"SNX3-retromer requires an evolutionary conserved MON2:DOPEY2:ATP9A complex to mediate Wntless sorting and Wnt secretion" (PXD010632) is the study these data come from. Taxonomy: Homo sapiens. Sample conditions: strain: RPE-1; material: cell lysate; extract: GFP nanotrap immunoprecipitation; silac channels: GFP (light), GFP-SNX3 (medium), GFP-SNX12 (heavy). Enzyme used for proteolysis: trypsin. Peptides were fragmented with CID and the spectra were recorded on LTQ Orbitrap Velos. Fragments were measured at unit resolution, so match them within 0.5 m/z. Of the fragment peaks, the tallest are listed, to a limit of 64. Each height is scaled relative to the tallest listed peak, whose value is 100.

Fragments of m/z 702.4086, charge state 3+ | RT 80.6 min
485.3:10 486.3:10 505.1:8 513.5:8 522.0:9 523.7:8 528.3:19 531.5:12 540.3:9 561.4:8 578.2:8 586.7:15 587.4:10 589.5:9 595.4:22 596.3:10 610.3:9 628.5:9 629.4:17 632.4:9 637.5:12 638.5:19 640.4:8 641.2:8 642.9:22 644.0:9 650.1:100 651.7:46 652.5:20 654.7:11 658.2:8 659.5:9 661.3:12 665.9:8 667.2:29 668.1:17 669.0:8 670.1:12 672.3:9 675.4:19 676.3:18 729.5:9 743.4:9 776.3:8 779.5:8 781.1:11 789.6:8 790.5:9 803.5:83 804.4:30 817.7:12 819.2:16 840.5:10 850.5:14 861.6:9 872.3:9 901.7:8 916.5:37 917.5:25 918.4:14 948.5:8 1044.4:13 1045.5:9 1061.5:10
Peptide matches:
* K(+8.01)K(+8.01)PVAGTYSLQISSTPLYK(+8.01) (very strong, 99%)
Mods: a heavy SILAC label on K1, a heavy SILAC label on K2 and a heavy SILAC label on K19
Formula: C78[13C]18H157N17[15N]6O28
Error: +2.2 ppm
Bond coverage: 8 of 18
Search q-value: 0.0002
Taxon: Homo sapiens
Interpreted peaks: {"y4": 528.3, "b10++": 531.5, "b5": 540.3, "b11++": 595.4, "y5": 629.4, "b15++": 789.6, "y7": 803.5, "y7 isotope": 804.4, "y15++": 819.2, "b8": 861.6, "y8": 916.5, "y8 isotope": 917.5}